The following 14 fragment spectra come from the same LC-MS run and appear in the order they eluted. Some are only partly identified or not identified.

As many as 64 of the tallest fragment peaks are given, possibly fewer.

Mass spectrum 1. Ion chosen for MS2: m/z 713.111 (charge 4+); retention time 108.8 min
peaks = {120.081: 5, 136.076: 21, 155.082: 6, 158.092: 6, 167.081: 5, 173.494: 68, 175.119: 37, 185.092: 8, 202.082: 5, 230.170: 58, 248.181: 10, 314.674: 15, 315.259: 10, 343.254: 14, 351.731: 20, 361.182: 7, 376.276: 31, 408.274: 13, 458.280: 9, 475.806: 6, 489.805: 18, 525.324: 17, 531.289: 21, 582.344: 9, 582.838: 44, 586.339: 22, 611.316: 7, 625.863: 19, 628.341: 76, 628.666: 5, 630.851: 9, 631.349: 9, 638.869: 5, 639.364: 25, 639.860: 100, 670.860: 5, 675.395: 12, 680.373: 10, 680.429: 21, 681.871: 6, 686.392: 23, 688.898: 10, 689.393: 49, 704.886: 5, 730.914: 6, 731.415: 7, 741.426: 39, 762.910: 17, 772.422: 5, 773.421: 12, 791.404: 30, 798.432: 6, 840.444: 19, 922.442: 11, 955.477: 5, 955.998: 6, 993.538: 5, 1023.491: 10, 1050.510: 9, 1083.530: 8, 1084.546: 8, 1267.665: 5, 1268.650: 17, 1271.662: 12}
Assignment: (tmt)-K(tmt)DLYAN(deam)NVM(ox)SGGTTMYPGIADR 70% / (tmt)-K(tmt)DLYANN(deam)VM(ox)SGGTTMYPGIADR 25%
The fragments leave the site open.
Assigned peaks (first sequence): 639.86 -> b7²⁺, 628.34 -> y6, 230.17 -> intact tag, 689.39 -> b8²⁺, 582.84 -> b6²⁺, 175.12 -> y1, 791.40 -> y7, 531.29 -> y5, 136.08 -> imm. Y, 351.73 -> b2²⁺, 489.81 -> b4²⁺, 762.91 -> b9²⁺, 525.32 -> b5²⁺, 314.67 -> y6²⁺, 408.27 -> b3²⁺, 922.44 -> y8, 1023.49 -> y9, 631.35 -> b7-NH3²⁺, 630.85 -> b7-H2O²⁺, 611.32 -> y6-NH3, 361.18 -> y3, 155.08 -> internal PG, 158.09 -> y1-NH3, 202.08 -> internal SGG

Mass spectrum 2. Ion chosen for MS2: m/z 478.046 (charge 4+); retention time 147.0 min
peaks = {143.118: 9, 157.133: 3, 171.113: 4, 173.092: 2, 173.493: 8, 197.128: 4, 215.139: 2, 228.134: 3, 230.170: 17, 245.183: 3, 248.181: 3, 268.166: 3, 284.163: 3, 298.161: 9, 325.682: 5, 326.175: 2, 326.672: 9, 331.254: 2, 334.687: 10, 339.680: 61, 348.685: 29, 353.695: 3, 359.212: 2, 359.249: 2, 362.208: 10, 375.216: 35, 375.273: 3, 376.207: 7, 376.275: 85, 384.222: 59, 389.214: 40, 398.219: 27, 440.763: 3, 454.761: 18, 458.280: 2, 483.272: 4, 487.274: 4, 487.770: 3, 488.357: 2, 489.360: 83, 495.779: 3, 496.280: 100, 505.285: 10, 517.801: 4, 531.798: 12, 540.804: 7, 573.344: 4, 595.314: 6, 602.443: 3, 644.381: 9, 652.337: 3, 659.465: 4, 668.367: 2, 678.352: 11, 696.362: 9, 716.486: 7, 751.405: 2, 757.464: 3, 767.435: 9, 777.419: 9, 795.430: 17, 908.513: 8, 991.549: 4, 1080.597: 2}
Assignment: (tmt)-H(cam)GNTVLTALGGILK(tmt) 70%
Assigned peaks: 496.28 -> b7-H2O²⁺, 376.28 -> y1, 489.36 -> y2, 339.68 -> b4-H2O²⁺, 389.21 -> b5-H2O²⁺, 348.69 -> b4²⁺, 398.22 -> b5²⁺, 454.76 -> b6²⁺, 795.43 -> b5, 230.17 -> intact tag, 531.80 -> b8-H2O²⁺, 678.35 -> b4-H2O, 505.29 -> b7²⁺, 777.42 -> b5-H2O, 696.36 -> b4, 143.12 -> internal LG-CO, 298.16 -> b3²⁺, 767.44 -> a5, 908.51 -> b6, 716.49 -> y5, 540.80 -> b8²⁺, 595.31 -> b3, 197.13 -> internal LT-H2O, 659.47 -> y4, 991.55 -> b7-H2O, 171.11 -> internal LG, 602.44 -> y3, 228.13 -> internal LGG, 245.18 -> y2²⁺, 215.14 -> internal LT, 1080.60 -> b8, 173.09 -> internal TA, 359.25 -> y1-NH3, 668.37 -> a4

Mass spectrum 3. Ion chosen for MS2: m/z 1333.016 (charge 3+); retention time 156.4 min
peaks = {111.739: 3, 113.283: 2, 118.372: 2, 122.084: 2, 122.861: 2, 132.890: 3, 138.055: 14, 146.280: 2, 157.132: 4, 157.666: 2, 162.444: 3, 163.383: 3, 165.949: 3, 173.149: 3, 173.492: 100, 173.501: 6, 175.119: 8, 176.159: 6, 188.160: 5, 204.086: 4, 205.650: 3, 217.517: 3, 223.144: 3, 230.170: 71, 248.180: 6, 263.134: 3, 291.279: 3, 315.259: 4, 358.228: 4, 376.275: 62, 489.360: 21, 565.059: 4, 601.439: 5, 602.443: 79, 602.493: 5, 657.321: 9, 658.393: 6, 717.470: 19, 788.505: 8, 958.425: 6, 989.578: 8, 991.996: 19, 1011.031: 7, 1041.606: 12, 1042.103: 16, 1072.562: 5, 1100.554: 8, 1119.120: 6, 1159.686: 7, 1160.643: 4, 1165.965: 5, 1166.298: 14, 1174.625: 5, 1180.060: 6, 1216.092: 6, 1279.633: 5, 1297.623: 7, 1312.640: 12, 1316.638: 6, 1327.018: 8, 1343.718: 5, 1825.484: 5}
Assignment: (tmt)-QREEQAEPDGTEEADK(tmt)SAYLMGLNSADLLK(tmt) at M+1 35%
Assigned peaks: 602.44 -> y3, 230.17 -> intact tag, 376.28 -> y1, 489.36 -> y2, 717.47 -> y4, 1042.10 -> y15²⁺+i, 1312.64 -> b9, 1041.61 -> y15²⁺, 1327.02 -> precursor-NH3³⁺, 1100.55 -> b7, 989.58 -> y7, 788.51 -> y5, 1159.69 -> y9, 1072.56 -> a7, 358.23 -> b1

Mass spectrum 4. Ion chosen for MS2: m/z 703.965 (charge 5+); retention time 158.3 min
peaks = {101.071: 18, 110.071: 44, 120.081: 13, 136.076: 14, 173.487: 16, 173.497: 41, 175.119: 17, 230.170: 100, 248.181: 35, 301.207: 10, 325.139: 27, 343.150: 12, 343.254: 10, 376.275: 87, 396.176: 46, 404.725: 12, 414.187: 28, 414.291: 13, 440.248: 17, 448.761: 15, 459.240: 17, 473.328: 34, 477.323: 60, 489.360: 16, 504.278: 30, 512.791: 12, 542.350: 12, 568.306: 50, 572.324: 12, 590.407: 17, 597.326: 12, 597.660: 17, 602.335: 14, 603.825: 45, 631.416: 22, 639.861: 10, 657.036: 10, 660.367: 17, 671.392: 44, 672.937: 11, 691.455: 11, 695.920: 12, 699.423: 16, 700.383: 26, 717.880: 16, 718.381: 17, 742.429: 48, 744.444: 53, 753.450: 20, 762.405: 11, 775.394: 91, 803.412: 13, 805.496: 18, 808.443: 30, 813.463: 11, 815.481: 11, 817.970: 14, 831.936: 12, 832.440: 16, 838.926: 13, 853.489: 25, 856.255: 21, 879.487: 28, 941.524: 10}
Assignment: (tmt)-NDLQLQVQAEQDNLADAEERC(cam)DQLIK(tmt) at M+1 85%
Assigned peaks: 230.17 -> intact tag, 376.28 -> y1, 700.38 -> b4, 101.07 -> imm. Q, 459.24 -> b2, 489.36 -> y2, 803.41 -> y11²⁺, 838.93 -> y12²⁺, 572.32 -> b3, 813.46 -> b5, 941.52 -> b6

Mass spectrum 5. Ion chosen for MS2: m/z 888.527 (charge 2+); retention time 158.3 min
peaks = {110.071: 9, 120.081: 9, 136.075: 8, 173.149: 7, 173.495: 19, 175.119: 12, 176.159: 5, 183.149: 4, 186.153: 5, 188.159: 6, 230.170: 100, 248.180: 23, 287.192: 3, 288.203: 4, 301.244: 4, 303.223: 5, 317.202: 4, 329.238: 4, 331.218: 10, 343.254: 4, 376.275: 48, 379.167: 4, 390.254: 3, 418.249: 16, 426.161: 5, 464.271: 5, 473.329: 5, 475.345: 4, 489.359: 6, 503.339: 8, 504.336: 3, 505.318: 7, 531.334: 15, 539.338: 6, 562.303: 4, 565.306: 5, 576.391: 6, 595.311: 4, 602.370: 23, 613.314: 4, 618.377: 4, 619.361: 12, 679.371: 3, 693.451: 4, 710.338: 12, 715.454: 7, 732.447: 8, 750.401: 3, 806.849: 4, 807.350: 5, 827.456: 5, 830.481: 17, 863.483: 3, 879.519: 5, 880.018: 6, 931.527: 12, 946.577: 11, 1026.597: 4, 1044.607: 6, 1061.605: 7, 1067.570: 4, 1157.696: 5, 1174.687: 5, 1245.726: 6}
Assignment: (tmt)-TSIAIDTIINQ(deam)K(tmt) 95%
Assigned peaks: 230.17 -> intact tag, 376.28 -> y1, 602.37 -> b4, 830.48 -> b6, 418.25 -> b2, 531.33 -> b3, 931.53 -> b7, 619.36 -> y3, 946.58 -> y6, 331.22 -> b1, 732.45 -> y4, 503.34 -> a3, 1061.61 -> y7, 505.32 -> y2, 715.45 -> b5, 880.02 -> precursor-NH3²⁺, 1245.73 -> y9, 1044.61 -> b8, 879.52 -> precursor-H2O²⁺, 1157.70 -> b9, 303.22 -> a1, 1174.69 -> y8, 1026.60 -> b8-H2O, 390.25 -> a2

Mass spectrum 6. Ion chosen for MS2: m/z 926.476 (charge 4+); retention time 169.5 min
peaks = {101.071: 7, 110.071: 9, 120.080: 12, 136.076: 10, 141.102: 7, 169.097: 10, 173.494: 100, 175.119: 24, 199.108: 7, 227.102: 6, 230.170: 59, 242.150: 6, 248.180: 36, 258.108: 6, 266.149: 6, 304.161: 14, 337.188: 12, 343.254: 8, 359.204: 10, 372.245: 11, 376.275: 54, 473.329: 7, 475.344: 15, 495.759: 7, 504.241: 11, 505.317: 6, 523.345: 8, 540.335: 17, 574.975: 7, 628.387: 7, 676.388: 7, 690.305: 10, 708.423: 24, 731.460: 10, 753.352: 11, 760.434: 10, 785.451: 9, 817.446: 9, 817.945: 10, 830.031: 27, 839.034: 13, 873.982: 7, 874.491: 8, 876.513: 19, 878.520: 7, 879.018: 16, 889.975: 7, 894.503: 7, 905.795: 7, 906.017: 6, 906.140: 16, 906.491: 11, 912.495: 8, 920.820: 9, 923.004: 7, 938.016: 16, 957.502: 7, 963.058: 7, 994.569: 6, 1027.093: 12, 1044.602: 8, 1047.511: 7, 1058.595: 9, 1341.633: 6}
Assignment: (tmt)-M(ox)VSLLQEK(tmt)N(deam)DLQLQVQAEQDNLADAEER 65% / (tmt)-M(ox)VSLLQ(deam)EK(tmt)NDLQLQVQAEQDNLADAEER 20%
The fragments leave the site open.
Assigned peaks (first sequence): 230.17 -> intact tag, 175.12 -> y1, 938.02 -> b12²⁺, 304.16 -> y2, 504.24 -> y4, 817.95 -> b10²⁺+i, 690.31 -> y6, 1058.60 -> b14²⁺, 817.45 -> b10²⁺, 874.49 -> b11²⁺+i, 676.39 -> b4, 101.07 -> imm. Q, 873.98 -> b11²⁺, 994.57 -> b13²⁺

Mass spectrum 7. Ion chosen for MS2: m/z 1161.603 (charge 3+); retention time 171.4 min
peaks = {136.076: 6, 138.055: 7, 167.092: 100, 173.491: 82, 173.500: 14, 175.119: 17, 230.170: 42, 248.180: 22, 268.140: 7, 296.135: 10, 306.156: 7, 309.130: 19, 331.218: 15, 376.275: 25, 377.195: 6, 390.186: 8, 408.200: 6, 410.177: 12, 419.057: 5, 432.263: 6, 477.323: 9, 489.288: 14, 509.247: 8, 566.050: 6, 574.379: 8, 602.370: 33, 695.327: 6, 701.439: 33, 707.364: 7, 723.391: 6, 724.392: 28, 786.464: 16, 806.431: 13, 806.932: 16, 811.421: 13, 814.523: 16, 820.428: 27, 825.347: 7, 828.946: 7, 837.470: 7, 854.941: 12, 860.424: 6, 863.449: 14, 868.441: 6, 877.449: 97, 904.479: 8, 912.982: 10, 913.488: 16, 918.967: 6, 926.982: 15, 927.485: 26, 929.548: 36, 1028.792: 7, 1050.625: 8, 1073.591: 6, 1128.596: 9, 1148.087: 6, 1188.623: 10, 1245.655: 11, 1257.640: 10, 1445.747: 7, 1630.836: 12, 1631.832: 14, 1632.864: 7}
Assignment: (tmt)-TTGIVLDSGDGVTH(cam)NVPIYEGYALPHAIMR 75%
Assigned peaks: 877.45 -> b15²⁺, 230.17 -> intact tag, 929.55 -> b7, 701.44 -> b5, 602.37 -> b4, 724.39 -> y6, 820.43 -> b14²⁺, 927.49 -> b16²⁺+i, 309.13 -> internal H(cam)N, 175.12 -> y1, 814.52 -> b6, 926.98 -> b16²⁺, 331.22 -> b1, 489.29 -> b3, 1631.83 -> y14+i, 811.42 -> b14-H2O²⁺, 410.18 -> internal TH(cam)N, 1630.84 -> y14, 1245.66 -> b11, 296.14 -> internal TH(cam), 1188.62 -> b10, 1257.64 -> y11, 1128.60 -> y10, 509.25 -> internal VTH(cam)N, 574.38 -> a4, 306.16 -> y2, 837.47 -> y7, 707.36 -> y6-NH3, 268.14 -> internal TH(cam)-CO, 136.08 -> imm. Y, 432.26 -> b2, 1073.59 -> b9, 1148.09 -> y20²⁺, 408.20 -> internal H(cam)NV, 868.44 -> b15-H2O²⁺

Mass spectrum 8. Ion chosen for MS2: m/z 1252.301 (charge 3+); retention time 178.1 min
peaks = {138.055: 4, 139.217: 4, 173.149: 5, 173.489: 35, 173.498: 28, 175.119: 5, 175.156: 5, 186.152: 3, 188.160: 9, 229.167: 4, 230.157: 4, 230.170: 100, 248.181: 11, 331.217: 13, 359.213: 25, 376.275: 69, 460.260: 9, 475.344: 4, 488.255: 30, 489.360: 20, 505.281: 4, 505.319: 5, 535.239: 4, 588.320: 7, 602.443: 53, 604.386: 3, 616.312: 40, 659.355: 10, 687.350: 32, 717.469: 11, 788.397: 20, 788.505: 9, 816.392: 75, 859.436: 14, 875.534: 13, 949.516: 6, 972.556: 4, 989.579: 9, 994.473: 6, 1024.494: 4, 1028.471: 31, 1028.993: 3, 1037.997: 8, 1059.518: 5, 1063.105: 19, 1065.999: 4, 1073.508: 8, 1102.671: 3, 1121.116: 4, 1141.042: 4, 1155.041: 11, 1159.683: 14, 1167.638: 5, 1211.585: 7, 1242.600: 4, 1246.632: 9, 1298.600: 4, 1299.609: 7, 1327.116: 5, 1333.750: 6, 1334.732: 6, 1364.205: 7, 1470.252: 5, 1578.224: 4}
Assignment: (tmt)-EEQAEPDGTEDADK(tmt)SAYLM(cam)GLNSADLLK(tmt) 30% / (tmt)-EEQAEPDGTE(cam)DADK(tmt)SAYLMGLNSADLLK(tmt) 30% / (tmt)-EEQAEPDGTED(cam)ADK(tmt)SAYLMGLNSADLLK(tmt) 5% / (tmt)-EEQAEPDGTEDAD(cam)K(tmt)SAYLMGLNSADLLK(tmt) 5%
The fragments leave the site open.
Assigned peaks (first sequence): 230.17 -> intact tag, 816.39 -> b5, 376.28 -> y1, 602.44 -> y3, 616.31 -> b3, 687.35 -> b4, 1028.47 -> b7, 488.26 -> b2, 359.21 -> b1, 489.36 -> y2, 788.40 -> a5, 1159.68 -> y9, 875.53 -> y6, 331.22 -> a1, 717.47 -> y4, 659.36 -> a4, 989.58 -> y7, 1246.63 -> precursor-NH3³⁺, 788.51 -> y5, 460.26 -> a2, 588.32 -> a3, 1364.21 -> y21²⁺, 1470.25 -> y23²⁺, 1327.12 -> b20²⁺, 972.56 -> y7-NH3, 1298.60 -> b19²⁺, 1102.67 -> y8

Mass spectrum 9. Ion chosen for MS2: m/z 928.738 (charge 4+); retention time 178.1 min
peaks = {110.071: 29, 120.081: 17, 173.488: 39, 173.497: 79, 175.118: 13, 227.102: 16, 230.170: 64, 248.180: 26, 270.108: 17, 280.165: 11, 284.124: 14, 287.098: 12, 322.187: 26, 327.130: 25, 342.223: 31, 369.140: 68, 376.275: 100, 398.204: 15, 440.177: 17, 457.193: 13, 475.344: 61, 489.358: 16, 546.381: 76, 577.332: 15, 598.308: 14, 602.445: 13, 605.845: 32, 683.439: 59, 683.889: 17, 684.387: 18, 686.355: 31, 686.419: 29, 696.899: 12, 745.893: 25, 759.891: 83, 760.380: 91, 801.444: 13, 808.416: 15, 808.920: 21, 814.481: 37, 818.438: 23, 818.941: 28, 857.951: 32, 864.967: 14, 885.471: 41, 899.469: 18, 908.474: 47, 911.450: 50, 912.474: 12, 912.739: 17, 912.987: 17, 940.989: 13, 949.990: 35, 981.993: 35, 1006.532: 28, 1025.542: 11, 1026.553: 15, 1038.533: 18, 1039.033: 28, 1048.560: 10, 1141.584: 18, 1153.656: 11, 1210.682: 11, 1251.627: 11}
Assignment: (tmt)-SQAEDVRVEGAFPVTM(ox)LPGDGVGPELMHAVK(tmt) at M+1 98%
Assigned peaks: 376.28 -> y1, 759.89 -> b12²⁺, 546.38 -> y3, 230.17 -> intact tag, 475.34 -> y2, 683.44 -> y4, 908.47 -> b15²⁺, 814.48 -> y5, 981.99 -> b16²⁺, 857.95 -> b14²⁺, 605.85 -> y9²⁺, 342.22 -> y4²⁺, 686.36 -> b11²⁺, 110.07 -> imm. H, 1039.03 -> b17²⁺+i, 818.94 -> y14²⁺+i, 327.13 -> internal PGDG, 818.44 -> y14²⁺, 808.92 -> b13²⁺+i, 899.47 -> y24³⁺, 684.39 -> y11²⁺+i, 1038.53 -> b17²⁺, 270.11 -> internal PGD, 120.08 -> imm. F, 683.89 -> y11²⁺, 227.10 -> internal PE, 577.33 -> y8²⁺, 808.42 -> b13²⁺, 284.12 -> internal GPE, 1210.68 -> y9, 1153.66 -> y8, 1048.56 -> y18²⁺

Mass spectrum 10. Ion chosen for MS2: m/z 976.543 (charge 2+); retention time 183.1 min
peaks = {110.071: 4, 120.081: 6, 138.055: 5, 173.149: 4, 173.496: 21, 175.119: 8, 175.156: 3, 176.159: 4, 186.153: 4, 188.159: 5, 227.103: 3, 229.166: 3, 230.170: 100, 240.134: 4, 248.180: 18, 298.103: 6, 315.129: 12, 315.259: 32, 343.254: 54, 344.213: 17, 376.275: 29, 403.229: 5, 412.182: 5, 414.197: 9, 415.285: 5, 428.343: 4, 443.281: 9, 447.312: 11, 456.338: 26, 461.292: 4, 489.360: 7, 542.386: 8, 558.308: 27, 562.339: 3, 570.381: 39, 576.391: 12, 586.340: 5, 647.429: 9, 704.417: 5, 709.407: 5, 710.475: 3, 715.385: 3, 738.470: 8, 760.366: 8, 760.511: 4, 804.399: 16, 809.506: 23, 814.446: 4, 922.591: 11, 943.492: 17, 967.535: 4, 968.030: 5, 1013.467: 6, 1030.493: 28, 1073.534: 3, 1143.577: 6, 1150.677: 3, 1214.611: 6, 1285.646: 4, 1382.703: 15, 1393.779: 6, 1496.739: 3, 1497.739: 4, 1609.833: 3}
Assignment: (tmt)-ILNPAAIPEGQFID(-h2o)SR 75% / (tmt)-ILNPAAIPEGQFIDS(-h2o)R 5%
The fragments leave the site open.
Assigned peaks (first sequence): 230.17 -> intact tag, 343.25 -> b1, 570.38 -> b3, 315.26 -> a1, 1030.49 -> y9, 456.34 -> b2, 809.51 -> b6, 804.40 -> y7, 1382.70 -> y13, 315.13 -> internal EGQ, 922.59 -> b7, 738.47 -> b5, 175.12 -> y1, 542.39 -> a3, 1013.47 -> y9-NH3, 1214.61 -> y11, 120.08 -> imm. F, 1143.58 -> y10, 968.03 -> precursor-NH3²⁺, 412.18 -> internal PEGQ, 240.13 -> internal PAA, 1497.74 -> y14+i, 428.34 -> a2, 1285.65 -> y12, 967.54 -> precursor-H2O²⁺, 1496.74 -> y14, 227.10 -> internal PE, 1609.83 -> y15, 710.48 -> a5

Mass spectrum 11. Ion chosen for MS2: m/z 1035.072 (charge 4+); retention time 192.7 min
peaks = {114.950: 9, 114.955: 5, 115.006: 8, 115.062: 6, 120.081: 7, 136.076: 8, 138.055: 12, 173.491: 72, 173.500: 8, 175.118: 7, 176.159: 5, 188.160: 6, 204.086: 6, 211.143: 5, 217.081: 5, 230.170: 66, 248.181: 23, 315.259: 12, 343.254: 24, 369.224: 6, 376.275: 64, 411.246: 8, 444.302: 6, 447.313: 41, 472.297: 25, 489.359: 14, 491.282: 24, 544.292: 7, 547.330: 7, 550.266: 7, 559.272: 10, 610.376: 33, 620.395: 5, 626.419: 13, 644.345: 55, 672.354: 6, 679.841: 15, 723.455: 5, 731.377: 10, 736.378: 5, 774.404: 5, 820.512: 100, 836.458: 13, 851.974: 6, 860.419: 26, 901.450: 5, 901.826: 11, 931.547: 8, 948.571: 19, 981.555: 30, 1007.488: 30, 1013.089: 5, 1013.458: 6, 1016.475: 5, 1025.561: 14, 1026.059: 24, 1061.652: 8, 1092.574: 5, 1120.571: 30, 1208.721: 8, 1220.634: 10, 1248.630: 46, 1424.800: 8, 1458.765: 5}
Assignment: (tmt)-AQDQTQDTQLIAVDEK(tmt)LDITTLTGVPEEHIK(tmt) 90%
Cleavage: one end was not made by the enzyme
Assigned peaks: 230.17 -> intact tag, 376.28 -> y1, 981.56 -> y6, 491.28 -> y6²⁺, 489.36 -> y2, 626.42 -> y3, 544.29 -> b3, 672.35 -> b4, 1016.48 -> b7, 901.45 -> b6

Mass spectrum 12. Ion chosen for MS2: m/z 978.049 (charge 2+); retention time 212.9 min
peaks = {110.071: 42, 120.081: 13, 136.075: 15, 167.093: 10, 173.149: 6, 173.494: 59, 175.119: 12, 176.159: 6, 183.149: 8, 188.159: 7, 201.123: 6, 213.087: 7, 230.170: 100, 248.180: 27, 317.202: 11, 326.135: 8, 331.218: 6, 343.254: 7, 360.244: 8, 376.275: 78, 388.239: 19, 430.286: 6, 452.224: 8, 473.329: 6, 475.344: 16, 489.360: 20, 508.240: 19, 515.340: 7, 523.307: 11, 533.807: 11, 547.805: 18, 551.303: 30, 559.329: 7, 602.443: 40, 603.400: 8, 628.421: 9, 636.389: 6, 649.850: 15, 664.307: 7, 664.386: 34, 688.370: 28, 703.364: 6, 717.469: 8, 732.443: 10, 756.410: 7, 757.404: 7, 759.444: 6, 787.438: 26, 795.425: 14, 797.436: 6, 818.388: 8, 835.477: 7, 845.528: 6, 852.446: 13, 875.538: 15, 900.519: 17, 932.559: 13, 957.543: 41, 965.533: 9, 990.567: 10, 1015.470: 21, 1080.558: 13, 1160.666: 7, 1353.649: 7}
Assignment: (tmt)-SAYLMGLN(deam)SADLLK(tmt) 99%
Assigned peaks: 230.17 -> intact tag, 376.28 -> y1, 602.44 -> y3, 664.39 -> b4, 551.30 -> b3, 489.36 -> y2, 388.24 -> b2, 875.54 -> y6, 136.08 -> imm. Y, 795.43 -> b5, 1080.56 -> b8, 852.45 -> b6, 317.20 -> b1, 523.31 -> a3, 990.57 -> y7, 965.53 -> b7, 360.24 -> a2, 717.47 -> y4, 1160.67 -> y9, 1353.65 -> b11, 636.39 -> a4

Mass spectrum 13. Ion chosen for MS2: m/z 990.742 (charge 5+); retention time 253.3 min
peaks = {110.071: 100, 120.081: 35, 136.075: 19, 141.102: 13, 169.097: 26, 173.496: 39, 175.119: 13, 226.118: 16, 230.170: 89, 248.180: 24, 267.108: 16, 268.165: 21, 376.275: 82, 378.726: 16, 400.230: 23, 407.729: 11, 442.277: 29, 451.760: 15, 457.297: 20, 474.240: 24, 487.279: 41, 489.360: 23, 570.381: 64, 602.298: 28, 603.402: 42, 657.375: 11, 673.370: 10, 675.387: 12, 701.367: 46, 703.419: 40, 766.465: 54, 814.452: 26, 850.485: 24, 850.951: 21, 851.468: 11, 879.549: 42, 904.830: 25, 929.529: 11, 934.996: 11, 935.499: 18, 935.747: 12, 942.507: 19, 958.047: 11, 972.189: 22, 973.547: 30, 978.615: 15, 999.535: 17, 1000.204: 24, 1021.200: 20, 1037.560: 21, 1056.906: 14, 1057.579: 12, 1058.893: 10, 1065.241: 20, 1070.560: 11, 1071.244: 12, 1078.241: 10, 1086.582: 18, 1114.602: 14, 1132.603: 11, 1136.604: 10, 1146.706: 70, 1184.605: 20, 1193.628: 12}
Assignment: (tmt)-EDQVLQQNPPK(tmt)FDK(tmt)IEDM(ox)AMLTFLHEPAVLYNLK(tmt) at M+2 50% / (tmt)-EDQVLQQNPPK(tmt)FDK(tmt)IEDMAM(ox)LTFLHEPAVLYNLK(tmt) at M+2 45%
The fragments leave the site open.
Assigned peaks (first sequence): 110.07 -> imm. H, 230.17 -> intact tag, 376.28 -> y1, 1146.71 -> y8, 766.47 -> y4, 701.37 -> b4, 879.55 -> y5, 603.40 -> y3, 120.08 -> imm. F, 602.30 -> b3, 814.45 -> b5, 169.10 -> internal PA, 904.83 -> b17³⁺, 474.24 -> b2, 489.36 -> y2, 268.17 -> internal PAV, 1021.20 -> b20³⁺, 1184.61 -> b8, 942.51 -> b6, 136.08 -> imm. Y, 999.54 -> b13²⁺, 267.11 -> internal HE, 978.62 -> y6, 141.10 -> internal PA-CO, 1070.56 -> b7, 1058.89 -> b21³⁺, 673.37 -> a4

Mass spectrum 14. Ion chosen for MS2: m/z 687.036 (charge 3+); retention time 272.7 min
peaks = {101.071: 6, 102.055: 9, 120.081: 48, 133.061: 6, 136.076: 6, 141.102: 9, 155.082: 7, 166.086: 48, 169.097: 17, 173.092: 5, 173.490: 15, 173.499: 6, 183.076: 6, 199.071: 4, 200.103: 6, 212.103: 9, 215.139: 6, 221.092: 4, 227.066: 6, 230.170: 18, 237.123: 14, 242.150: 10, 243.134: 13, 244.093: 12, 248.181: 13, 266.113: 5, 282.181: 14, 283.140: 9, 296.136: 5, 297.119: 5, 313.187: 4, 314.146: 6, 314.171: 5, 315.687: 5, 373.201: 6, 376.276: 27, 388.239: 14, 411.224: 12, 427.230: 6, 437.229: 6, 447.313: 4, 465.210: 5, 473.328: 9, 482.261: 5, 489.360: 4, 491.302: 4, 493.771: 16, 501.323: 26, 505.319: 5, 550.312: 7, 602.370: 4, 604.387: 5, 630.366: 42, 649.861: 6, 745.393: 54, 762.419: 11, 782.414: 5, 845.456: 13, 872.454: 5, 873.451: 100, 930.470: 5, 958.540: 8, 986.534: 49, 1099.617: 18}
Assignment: (tmt)-GTLEDQIIQANPALEAF 99%
Cleavage: one end was not made by the enzyme
Assigned peaks: 873.45 -> b6, 745.39 -> b5, 986.53 -> b7, 120.08 -> imm. F, 166.09 -> y1, 630.37 -> b4, 501.32 -> b3, 1099.62 -> b8, 230.17 -> intact tag, 169.10 -> internal PA, 237.12 -> y2, 388.24 -> b2, 282.18 -> internal PAL, 845.46 -> a6, 243.13 -> internal LE, 411.22 -> internal PALE, 244.09 -> internal DQ, 242.15 -> internal QI, 212.10 -> internal NP, 141.10 -> internal PA-CO, 283.14 -> internal ANP, 473.33 -> a3, 102.06 -> imm. E, 958.54 -> a7, 314.15 -> internal QAN, 215.14 -> internal TL, 101.07 -> imm. Q, 427.23 -> internal IQAN, 200.10 -> internal QA, 314.17 -> internal ALE, 482.26 -> internal PALEA, 602.37 -> a4, 313.19 -> internal IQA

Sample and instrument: The biological material was derived from Sus scrofa domesticus. The study asks how low cumulative doses of doxorubicin affect the myocardium of pigs with pre-existing left ventricular pressure overload from aortic banding. Sixteen pigs were split into control, doxorubicin, banding and banding plus doxorubicin groups, and the heart tissue was analysed by TMT10plex quantitative proteomics, with groups mixed within each multiplex run. Myocardial proteins were digested with trypsin on 30K filters and labelled with TMT10plex. Peptides were separated on a 50 cm C18 nano-column with a 300 min gradient and analysed on an Orbitrap Fusion by DDA with HCD fragmentation. The sample: strain: Large White; material: myocardial tissue. Proteolysis was carried out with trypsin. Mass spectrometer Orbitrap Fusion, fragmentation HCD.